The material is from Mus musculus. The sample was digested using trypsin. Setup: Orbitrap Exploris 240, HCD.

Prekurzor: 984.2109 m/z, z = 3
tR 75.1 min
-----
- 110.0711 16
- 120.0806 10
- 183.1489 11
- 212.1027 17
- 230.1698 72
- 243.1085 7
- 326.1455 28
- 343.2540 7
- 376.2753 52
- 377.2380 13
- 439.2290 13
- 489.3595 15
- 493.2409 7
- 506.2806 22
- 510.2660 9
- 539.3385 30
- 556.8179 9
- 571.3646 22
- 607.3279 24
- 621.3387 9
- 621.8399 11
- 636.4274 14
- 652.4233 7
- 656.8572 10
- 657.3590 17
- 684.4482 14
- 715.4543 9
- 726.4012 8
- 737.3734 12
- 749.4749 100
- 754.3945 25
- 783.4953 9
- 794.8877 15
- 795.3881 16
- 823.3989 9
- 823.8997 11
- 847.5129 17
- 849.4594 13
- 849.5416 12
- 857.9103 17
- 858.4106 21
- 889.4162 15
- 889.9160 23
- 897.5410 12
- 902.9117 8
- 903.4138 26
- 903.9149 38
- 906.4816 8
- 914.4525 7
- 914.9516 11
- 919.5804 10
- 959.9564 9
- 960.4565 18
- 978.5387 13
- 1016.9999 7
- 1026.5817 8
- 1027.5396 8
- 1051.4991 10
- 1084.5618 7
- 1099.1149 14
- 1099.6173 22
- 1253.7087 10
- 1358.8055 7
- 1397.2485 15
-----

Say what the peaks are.
120.0806: immonium F, 230.1698: intact tag, 376.2753: y1, 377.2380: b1, 489.3595: y2, 506.2806: b2, 607.3279: b3, 636.4274: y3, 726.4012: a4, 754.3945: b4, 783.4953: y4, 849.4594: b11++, 897.5410: y5, 906.4816: b12++, 978.5387: parent-NH3+++, 1026.5817: y6, 1027.5396: b14++, 1084.5618: b15++, 1099.1149: y15++, 1099.6173: y15++ M+1, 1253.7087: y8

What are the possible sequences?
[TMT6plex]-FETFPTSVSK[TMT6plex]DNLENFFIK[TMT6plex] (confidence 99%)

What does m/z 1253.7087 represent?
The peak at m/z 1253.7087 is y8: the last 8 residues (NLENFFIK), charge 1+.

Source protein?
UDP-glucuronosyltransferase 2B17 (Ugt2b17, P17717), residues 74 to 92 (other genes whose proteins hold it: 2).

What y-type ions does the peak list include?
y1, y2, y3, y4, y5, y6, y8 and y15.